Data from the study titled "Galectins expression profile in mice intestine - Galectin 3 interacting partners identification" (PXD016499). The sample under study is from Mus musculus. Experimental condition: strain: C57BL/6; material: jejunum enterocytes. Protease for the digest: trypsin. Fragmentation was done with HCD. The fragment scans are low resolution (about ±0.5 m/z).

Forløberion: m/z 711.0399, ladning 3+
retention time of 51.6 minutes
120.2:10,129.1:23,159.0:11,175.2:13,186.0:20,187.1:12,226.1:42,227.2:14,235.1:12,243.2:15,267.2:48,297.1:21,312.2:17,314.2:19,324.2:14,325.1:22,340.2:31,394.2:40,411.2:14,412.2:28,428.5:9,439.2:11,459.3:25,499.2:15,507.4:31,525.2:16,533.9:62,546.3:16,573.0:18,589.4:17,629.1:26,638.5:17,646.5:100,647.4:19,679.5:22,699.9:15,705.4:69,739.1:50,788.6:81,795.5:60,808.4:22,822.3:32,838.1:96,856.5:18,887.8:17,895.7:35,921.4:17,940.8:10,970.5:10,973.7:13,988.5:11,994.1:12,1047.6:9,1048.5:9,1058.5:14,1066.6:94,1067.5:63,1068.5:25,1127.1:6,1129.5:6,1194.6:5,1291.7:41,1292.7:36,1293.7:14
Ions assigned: 159.0 is Imm-W, 175.2 is y1, 186.0 is b2, 226.1 is b3-NH3, 243.2 is b3, 314.2 is a4, 324.2 is b4-H2O, 325.1 is b4-NH3, 411.2 is b5-H2O, 412.2 is b5-NH3 or b9-H2O(2+), 573.0 is b12-H2O(2+), 638.5 is b13(2+) or b7-NH3, 646.5 is y10(2+), 705.4 is precursor-H2O(3+), 739.1 is y12(2+), 795.5 is y13(2+), 822.3 is b16(2+), 856.5 is y6, 895.7 is y15(2+), 973.7 is y17(2+), 1047.6 is b11-H2O, 1066.6 is y8, 1067.5 is y8 isotope, 1194.6 is y9, 1291.7 is y10, 1292.7 is y10 isotope
Sequence: QGGVSLLGQPQPLTHEQWR
Probability correct: 99%
Could also be: none
Elemental formula: C94H147N29O28
Mass error: +0.4 ppm
Matched intensity: 50%
Backbone bonds with an ion: 11 of 18
Protein match: Connector enhancer of kinase suppressor of Ras 1 (Cnksr1, A2A9K7)
Residues: 566-584
Species: Mus musculus
Measured neutral mass: 2130.098 Da